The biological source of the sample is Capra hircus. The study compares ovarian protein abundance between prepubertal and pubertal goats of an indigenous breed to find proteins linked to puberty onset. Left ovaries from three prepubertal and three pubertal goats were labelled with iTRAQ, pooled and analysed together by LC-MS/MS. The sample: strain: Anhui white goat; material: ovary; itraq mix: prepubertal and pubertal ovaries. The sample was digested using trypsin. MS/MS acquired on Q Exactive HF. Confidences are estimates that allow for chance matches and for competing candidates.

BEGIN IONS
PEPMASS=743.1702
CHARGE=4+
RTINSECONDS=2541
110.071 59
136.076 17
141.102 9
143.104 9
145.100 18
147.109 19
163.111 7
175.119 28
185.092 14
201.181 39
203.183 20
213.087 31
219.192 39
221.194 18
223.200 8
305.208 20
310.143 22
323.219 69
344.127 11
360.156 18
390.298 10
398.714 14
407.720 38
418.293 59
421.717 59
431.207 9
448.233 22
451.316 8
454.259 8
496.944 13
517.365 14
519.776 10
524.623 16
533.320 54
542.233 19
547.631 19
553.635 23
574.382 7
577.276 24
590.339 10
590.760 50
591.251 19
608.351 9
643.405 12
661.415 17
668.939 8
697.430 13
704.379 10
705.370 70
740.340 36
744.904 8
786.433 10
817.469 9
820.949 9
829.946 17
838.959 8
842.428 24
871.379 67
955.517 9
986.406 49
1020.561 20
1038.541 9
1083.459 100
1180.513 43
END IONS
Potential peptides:
1. [+304.2054]-IVGSPFDPTTEQGPQIDK[+304.2054]K[+304.2054] (0.90)
Modifications: an iTRAQ 8-plex tag on the N-terminus, an iTRAQ 8-plex tag on K18 and an iTRAQ 8-plex tag on K19
Theoretical neutral mass: 2968.6638 Da
Intensity explained: 11%
Cleavages seen: 7 of 18
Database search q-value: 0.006
Neutral mass: 2968.652 Da
Ion assignments: a1 (390.298) | b1 (418.293) | y1 (451.316) | b2 (517.365) | b3 (574.382) | b4-H2O (643.405) | b4 (661.415) | y7++ (697.430) | y9-NH3++ (817.469) | b7 (1020.561)